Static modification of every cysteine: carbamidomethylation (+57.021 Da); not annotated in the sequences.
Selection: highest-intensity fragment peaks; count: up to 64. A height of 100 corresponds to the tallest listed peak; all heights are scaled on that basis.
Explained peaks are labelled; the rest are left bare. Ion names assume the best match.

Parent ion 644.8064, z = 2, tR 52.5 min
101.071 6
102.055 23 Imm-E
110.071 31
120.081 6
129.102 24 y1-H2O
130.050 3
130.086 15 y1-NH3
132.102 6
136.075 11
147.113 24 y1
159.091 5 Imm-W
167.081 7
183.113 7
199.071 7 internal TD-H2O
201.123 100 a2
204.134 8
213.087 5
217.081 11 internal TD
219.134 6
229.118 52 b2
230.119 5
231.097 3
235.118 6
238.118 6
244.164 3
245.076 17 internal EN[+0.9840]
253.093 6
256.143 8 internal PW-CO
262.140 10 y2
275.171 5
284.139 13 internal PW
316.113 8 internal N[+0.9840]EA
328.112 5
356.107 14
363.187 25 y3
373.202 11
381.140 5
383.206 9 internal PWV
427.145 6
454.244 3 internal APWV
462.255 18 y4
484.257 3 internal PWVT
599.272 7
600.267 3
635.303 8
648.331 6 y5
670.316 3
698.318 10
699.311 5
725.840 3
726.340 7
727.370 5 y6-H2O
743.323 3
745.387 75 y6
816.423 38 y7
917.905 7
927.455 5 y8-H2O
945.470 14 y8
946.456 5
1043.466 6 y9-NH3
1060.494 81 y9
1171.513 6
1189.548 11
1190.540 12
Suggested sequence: VEN[+0.9840]EAPWVTDK
Assignment confidence: 0.99
Formula: C57H85N13O21 | Protein: ATP-binding cassette sub-family C member 2 (ABCC2, Q92887) | Residues: 1278-1288 | Protein's organism: Homo sapiens

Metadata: In terms of species, the sample is from Homo sapiens. Recorded for this sample: method: Q Exactive, LC-MS/MS. Digestion enzyme: trypsin. MS2 fragmentation method: HCD.